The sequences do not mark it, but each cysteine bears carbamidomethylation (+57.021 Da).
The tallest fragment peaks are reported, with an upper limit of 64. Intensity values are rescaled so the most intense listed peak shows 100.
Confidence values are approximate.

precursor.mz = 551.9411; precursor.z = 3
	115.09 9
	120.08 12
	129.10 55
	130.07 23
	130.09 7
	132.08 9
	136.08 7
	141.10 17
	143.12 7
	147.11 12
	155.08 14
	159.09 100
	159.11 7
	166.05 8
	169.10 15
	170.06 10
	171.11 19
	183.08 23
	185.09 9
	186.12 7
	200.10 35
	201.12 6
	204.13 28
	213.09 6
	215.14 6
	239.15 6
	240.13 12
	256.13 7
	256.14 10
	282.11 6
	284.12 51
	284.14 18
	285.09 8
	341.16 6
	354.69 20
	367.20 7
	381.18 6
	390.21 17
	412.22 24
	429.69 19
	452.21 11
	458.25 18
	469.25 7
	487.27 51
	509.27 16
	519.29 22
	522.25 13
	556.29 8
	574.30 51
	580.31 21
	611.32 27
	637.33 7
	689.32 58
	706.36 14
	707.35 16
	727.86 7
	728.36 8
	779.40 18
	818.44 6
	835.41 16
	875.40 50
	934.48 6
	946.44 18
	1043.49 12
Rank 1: AQKPGEPAWDSPWGK
Chance of being right: 99%
Modifications: none
Theoretical neutral mass: 1652.7947 Da
Bond coverage: 10 of 14
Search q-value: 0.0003
Measured neutral mass: 1652.801 Da
Order not shown by the fragments: A1-Q2, K3-E6
What each peak is: y1-H2O (129.10), y1-NH3 (130.09), int(PA-CO) (141.10), y1 (147.11), int(PG) (155.08), imm W (159.09), int(PA) (169.10), b2-NH3 (183.08), int(SP) (185.09), y2-H2O (186.12), b2 (200.10), y2 (204.13), int(PW-CO) (256.14), int(PGE) (284.12), int(PW) (284.14), int(PWG) (341.16), b7^2 (354.69), int(PGEP) (381.18), y3 (390.21), int(KPGE) (412.22), y7-NH3^2 (429.69), int(PGEPA) (452.21), y4-H2O (469.25), y4 (487.27), y9^2 (522.25), y5-H2O (556.29), y5 (574.30), b6 (611.32), y6 (689.32), y13^2 (727.86), y13^2 13C (728.36), b8 (779.40), y7 (875.40), y8 (946.44), y9 (1043.49)

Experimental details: The protein sample was treated with trypsin for digestion. Recorded with HCD fragmentation (instrument: Q Exactive).